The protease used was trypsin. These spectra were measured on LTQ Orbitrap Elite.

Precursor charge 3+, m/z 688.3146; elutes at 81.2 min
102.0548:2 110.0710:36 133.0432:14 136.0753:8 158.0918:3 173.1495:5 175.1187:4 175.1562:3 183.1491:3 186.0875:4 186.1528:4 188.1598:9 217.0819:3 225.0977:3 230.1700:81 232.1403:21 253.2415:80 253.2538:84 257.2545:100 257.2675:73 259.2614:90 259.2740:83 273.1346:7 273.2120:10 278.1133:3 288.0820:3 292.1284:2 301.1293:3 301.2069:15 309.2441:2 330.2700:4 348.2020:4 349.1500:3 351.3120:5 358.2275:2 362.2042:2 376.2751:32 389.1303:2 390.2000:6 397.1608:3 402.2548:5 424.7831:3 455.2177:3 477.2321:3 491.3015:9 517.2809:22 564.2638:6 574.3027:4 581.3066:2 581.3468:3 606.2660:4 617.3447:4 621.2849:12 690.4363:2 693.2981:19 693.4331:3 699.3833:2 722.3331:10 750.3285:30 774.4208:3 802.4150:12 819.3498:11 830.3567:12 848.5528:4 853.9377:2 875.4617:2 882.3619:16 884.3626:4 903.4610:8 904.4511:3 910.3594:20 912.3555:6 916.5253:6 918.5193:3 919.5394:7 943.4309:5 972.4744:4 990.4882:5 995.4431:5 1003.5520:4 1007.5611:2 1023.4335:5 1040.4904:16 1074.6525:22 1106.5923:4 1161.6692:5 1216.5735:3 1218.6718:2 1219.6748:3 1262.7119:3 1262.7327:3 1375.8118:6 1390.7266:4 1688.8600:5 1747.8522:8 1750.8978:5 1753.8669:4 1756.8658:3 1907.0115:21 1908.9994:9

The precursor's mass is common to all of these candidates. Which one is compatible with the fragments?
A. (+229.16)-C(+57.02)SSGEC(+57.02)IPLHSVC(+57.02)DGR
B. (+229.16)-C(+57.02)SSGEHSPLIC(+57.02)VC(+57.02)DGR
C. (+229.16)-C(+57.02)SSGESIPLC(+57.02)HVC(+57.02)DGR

(+229.16)-C(+57.02)SSGEC(+57.02)IPLHSVC(+57.02)DGR, choice A.

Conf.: 99%
Assigned peaks: Imm-E at 102.0548, Imm-H at 110.0710, Imm-C(cam) at 133.0432, y1-NH3 at 158.0918, y1 at 175.1187, tag ion at 230.1700, y2 at 232.1403, a1 at 362.2042, b1 at 390.2000, b2 at 477.2321, b3 at 564.2638, y5 at 606.2660, b4 at 621.2849, y6 at 693.2981, a5 at 722.3331, b5 at 750.3285, y7 at 830.3567, a6 at 882.3619, b6 at 910.3594, a7 at 995.4431, b7 at 1023.4335, y9 at 1040.4904